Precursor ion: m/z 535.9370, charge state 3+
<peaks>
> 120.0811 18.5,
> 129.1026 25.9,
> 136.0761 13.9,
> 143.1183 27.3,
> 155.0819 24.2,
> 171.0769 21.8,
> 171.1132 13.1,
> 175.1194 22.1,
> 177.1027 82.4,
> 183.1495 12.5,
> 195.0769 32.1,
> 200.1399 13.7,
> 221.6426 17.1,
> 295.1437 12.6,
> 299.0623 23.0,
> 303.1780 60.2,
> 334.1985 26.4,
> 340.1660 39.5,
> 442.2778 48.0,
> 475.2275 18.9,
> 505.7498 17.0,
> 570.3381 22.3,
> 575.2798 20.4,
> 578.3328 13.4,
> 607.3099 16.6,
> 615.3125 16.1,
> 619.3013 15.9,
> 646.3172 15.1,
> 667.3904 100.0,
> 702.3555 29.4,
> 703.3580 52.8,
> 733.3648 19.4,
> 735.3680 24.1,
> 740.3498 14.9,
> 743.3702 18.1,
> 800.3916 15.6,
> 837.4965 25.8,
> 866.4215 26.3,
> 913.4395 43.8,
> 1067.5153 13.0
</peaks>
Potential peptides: {"QVC[Carbamidomethyl]EQLIQSHMAR[Label:13C(6)]": "55%"}
Measured neutral mass: 1604.789 Da
Marked peaks: 607.3099 [y5], 735.3680 [y6], 740.3498 [b6-18], 200.1399 [a2]

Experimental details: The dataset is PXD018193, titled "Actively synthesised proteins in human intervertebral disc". Sample origin: Homo sapiens. Experimental condition: material: nucleus pulposus; clinical group: adolescent idiopathic scoliosis (young, non-degenerated); treatment: ex vivo explant culture with heavy arginine and lysine in hypoxia (1% oxygen); time: 7 days; medium: arginine- and lysine-free alpha-MEM with 10% dialysed FBS, Arg6 and Lys4. Protease: trypsin. Run on Orbitrap Fusion Lumos, fragmented with HCD.